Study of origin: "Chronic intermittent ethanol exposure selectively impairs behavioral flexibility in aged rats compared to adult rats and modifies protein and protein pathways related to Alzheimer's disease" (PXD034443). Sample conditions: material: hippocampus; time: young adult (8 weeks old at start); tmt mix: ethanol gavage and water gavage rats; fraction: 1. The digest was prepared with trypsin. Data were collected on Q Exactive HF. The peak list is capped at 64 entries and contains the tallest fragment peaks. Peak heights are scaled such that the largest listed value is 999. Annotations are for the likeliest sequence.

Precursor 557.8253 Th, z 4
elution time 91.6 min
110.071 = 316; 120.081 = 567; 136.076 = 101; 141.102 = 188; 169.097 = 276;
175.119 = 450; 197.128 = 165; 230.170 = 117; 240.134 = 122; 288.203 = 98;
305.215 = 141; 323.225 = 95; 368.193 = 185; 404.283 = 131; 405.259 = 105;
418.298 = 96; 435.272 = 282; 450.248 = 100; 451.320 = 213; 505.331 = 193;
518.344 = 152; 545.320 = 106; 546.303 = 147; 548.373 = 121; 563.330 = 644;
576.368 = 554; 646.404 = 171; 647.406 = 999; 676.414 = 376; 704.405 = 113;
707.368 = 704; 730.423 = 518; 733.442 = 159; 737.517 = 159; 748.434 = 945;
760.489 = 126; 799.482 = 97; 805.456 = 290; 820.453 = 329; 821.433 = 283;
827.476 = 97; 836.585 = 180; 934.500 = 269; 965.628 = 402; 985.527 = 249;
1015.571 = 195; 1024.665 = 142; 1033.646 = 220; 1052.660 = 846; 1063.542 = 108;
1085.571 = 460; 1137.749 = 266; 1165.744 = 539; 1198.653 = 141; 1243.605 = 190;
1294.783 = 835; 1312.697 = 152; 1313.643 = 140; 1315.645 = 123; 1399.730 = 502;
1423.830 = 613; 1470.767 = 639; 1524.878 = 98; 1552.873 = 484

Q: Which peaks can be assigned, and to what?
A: y1 175.119 | y2 288.203 | y3 435.272 | y4 563.330 | y5 676.414 | y6 805.456 | y7 934.500 | y8 1063.542 | b1 737.517 | b2 836.585 | b3 965.628 | b4 1052.660 | b5 1165.744 | b6 1294.783 | b7 1423.830 | b8 1552.873 | y4-H2O 545.320 | y4-NH3 546.303 | a4 1024.665 | a5 1137.749 | a8 1524.878 | Imm-F 120.081 | tag ion 305.215

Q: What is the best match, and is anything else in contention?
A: [TMTpro]-K[TMTpro]VESLEEEIQFLR
Est. probability: 99%

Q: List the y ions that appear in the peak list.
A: y1, y2, y3, y4, y5, y6, y7 and y8.

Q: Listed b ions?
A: b1, b2, b3, b4, b5, b6, b7 and b8.